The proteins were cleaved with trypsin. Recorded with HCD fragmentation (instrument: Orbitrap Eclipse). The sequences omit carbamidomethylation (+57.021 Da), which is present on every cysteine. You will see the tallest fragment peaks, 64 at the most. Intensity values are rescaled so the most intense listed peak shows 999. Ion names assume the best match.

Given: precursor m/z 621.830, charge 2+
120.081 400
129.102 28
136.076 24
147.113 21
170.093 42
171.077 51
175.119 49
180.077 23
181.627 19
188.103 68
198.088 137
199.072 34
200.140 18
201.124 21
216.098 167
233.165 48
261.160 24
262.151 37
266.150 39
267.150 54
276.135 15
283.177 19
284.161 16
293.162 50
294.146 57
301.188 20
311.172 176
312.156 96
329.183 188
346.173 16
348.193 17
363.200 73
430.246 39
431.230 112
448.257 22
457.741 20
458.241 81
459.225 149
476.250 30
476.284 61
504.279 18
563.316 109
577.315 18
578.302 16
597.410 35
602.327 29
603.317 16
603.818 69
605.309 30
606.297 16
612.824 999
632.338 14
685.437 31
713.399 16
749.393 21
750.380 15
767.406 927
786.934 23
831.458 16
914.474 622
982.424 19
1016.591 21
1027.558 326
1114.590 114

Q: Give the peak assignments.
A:
| m/z | ion |
|---|---|
| 175.119 | y1 |
| 262.151 | y2 |
| 363.200 | y3 |
| 476.284 | y4 |
| 563.316 | y5 |
| 767.406 | y7 |
| 914.474 | y8 |
| 457.741 | y8^2+ |
| 1027.558 | y9 |
| 1114.590 | y10 |
| 216.098 | b2 |
| 329.183 | b3 |
| 476.250 | b4 |
| 346.173 | y3-17 |
| 602.327 | y6-18 |
| 749.393 | y7-18 |
| 750.380 | y7-17 |
| 198.088 | b2-18 |
| 199.072 | b2-17 |
| 311.172 | b3-18 |
| 312.156 | b3-17 |
| 458.241 | b4-18 |
| 459.225 | b4-17 |
| 605.309 | b5-18 |
| 606.297 | b5-17 |
| 188.103 | a2 |
| 301.188 | a3 |
| 448.257 | a4 |
| 612.824 | precursor-18^2+ |
| 201.124 | int. SL |
| 233.165 | int. LF-28 |
| 261.160 | int. LF |
| 348.193 | int. SLF |
| 120.081 | Imm-F |

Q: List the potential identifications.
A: QSLFFGSLTSR
Chance of being right: 99%

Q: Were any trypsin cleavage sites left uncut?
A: Count: 0.

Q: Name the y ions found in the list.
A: y1, y2, y3, y4, y5, y7, y8, y9 and y10.

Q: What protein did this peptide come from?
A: Mitochondrial import inner membrane translocase subunit TIM50 (Timm50, A0A9J7GGM2), residues 417 to 427 (not unique: other genes encoding it, 3).